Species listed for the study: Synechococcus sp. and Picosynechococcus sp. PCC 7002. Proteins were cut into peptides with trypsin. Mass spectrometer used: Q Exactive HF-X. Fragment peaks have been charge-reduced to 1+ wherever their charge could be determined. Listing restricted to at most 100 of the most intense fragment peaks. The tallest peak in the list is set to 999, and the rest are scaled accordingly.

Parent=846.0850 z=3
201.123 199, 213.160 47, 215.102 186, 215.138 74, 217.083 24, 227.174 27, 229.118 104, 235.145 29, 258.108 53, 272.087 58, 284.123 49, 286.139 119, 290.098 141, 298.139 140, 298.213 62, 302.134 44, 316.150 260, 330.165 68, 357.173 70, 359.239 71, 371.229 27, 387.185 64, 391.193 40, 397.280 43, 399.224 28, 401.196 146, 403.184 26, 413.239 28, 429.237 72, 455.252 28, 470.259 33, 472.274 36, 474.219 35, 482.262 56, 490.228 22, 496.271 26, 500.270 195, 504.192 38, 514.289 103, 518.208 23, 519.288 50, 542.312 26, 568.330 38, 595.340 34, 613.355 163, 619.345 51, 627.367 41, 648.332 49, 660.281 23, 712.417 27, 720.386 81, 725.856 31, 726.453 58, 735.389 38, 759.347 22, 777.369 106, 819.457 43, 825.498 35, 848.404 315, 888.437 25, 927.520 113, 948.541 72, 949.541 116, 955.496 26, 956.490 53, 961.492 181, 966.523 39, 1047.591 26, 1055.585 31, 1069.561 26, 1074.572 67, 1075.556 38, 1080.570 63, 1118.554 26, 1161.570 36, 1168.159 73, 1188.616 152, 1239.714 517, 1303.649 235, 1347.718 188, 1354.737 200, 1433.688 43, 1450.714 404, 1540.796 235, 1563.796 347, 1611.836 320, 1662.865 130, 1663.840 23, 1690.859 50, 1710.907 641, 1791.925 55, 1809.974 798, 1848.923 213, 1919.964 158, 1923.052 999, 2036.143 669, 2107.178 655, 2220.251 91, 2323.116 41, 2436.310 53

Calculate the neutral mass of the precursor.
Result 2535.233 Da; calc: (m/z − 1.00728) × 3.

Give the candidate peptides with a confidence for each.
DVSSDLAGEVLFDNLIAEEKTDR 99%

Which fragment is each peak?
b2 at 215.102 | internal-AGE at 258.108 | internal-SSD-H2O at 272.087 | b3-H2O at 284.123 | internal-GEV at 286.139 | internal-SSD at 290.098 | internal-SDL-H2O at 298.139 | internal-LIA at 298.213 | b3 at 302.134 | internal-SDL at 316.150 | internal-DLAG at 357.173 | internal-EEK at 387.185 | y3 at 391.193 | internal-GEVL at 399.224 | internal-SSDL at 403.184 | internal-EKTD at 474.219 | internal-LFDN at 490.228 | b5 at 504.192 | y4 at 519.288 | y5 at 648.332 | y12^2 at 725.856 | y6 at 777.369 | y7 at 848.404 | y8 at 961.492 | y9 at 1074.572 | y21^2 at 1161.570 | y10 at 1188.616 | y11 at 1303.649 | y12-NH3 at 1433.688 | y12 at 1450.714 | y13 at 1563.796 | y14 at 1662.865 | y15 at 1791.925 | y16 at 1848.923 | y17 at 1919.964

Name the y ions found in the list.
y3, y4, y5, y6, y7, y8, y9, y10, y11, y12, y13, y14, y15, y16, y17 and y21.

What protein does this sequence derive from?
DNA-directed RNA polymerase subunit beta' (rpoC2, B1XHW1, Picosynechococcus sp.), residues 444 to 466.

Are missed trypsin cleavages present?
1 found, after K20.